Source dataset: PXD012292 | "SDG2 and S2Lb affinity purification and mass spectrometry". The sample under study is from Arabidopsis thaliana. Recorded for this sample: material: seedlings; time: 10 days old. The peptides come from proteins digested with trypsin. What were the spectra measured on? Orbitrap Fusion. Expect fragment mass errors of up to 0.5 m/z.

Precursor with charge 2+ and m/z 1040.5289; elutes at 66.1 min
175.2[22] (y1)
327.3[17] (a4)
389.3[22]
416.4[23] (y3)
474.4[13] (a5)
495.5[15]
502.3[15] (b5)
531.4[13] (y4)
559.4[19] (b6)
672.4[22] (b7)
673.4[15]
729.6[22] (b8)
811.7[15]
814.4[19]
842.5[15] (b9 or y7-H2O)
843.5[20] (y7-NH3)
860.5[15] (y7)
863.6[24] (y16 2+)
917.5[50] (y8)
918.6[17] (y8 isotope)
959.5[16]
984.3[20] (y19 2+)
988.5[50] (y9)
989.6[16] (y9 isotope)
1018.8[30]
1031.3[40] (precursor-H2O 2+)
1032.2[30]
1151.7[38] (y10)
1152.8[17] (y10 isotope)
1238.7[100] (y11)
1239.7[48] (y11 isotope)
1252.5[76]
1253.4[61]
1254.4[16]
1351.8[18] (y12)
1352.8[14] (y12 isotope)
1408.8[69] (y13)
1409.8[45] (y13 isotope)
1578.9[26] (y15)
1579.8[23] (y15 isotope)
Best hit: IGAIM(+15.99)GLGISYAGSQNDQIR (prob. 99%)
Elemental formula: C88H146N26O30S; Intensity explained: 72%; Backbone bonds with an ion: 14 of 19; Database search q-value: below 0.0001; Source protein: 26S proteasome non-ATPase regulatory subunit 2 homolog A (RPN1A, Q9SIV2); Residues: 484-503; Taxon: Arabidopsis thaliana; Neutral mass: 2079.043 Da